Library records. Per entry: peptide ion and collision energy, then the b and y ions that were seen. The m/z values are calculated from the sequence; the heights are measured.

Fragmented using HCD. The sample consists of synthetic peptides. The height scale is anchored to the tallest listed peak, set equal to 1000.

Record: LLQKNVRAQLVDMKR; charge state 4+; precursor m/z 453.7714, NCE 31
{175.12, 958} y1
{217.63, 1000} y3²⁺
{227.18, 203} b2
{275.14, 56} y4²⁺
{303.21, 400} y2
{355.23, 75} b3
{434.25, 434} y3
{445.25, 188} y7²⁺
{486.62, 288} y12³⁺
{526.32, 682} b9²⁺
{529.30, 180} y13³⁺
{549.28, 992} y4
{558.82, 152} y9²⁺
{567.00, 449} y14³⁺
{582.86, 464} b10²⁺
{608.35, 349} y10²⁺
{648.35, 239} y5
{665.37, 687} y11²⁺
{689.91, 369} b12²⁺
{729.42, 488} y12²⁺
{761.43, 80} y6
{793.45, 70} y13²⁺

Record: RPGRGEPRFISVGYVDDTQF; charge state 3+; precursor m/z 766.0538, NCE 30
{166.09, 941} y1
{234.15, 50} b4²⁺
{254.16, 380} b2
{262.66, 24} b5²⁺
{294.14, 339} y2
{327.18, 1000} b6²⁺
{395.19, 119} y3
{453.75, 82} b8²⁺
{524.31, 25} b5
{527.29, 26} b9²⁺
{583.83, 43} b10²⁺
{653.35, 153} b6
{676.88, 156} b12²⁺
{786.92, 450} b14²⁺
{836.46, 307} b15²⁺
{893.97, 605} b16²⁺
{951.48, 473} b17²⁺
{993.49, 603} y17²⁺
{1002.01, 149} b18²⁺
{1022.00, 156} y18²⁺
{1066.04, 136} b19²⁺
{1070.53, 66} y19²⁺
{1643.81, 75} y14

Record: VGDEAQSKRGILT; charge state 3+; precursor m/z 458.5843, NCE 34
{120.07, 139} y1
{157.10, 144} b2
{233.15, 122} y2
{272.12, 45} b3
{451.77, 58} y8²⁺
{487.29, 200} y9²⁺
{551.81, 281} y10²⁺
{559.36, 98} y5
{571.30, 10} b11²⁺
{609.33, 186} y11²⁺
{637.84, 1000} y12²⁺
{687.45, 87} y6
{774.48, 396} y7
{902.54, 248} y8
{973.58, 139} y9
{1102.62, 27} y10